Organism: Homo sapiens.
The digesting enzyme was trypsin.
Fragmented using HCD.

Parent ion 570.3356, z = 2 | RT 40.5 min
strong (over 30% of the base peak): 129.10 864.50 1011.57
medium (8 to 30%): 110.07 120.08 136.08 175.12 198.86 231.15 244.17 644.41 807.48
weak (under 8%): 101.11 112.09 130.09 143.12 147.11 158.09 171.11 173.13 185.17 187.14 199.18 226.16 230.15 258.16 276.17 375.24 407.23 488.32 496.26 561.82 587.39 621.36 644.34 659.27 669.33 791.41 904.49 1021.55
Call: KFGYGVLVTR
ID confidence: 0.99
Calculated monoisotopic mass: 1138.6499 Da
Error: +5.9 ppm
Explained intensity: 56%
Bond coverage: 9 of 9
Taxon: Homo sapiens
Observed mass: 1138.657 Da
Order not fixed by the main ion series: none
Fragment assignments: {"101.11": "a1", "112.09": "imm R-NH3", "120.08": "imm F", "136.08": "imm Y", "158.09": "y1-NH3", "175.12": "y1", "258.16": "b2-H2O", "276.17": "b2", "375.24": "y3", "488.32": "y4", "496.26": "b4", "561.82": "precursor-NH3++", "587.39": "y5", "644.41": "y6", "807.48": "y7", "864.50": "b8", "1011.57": "y9"}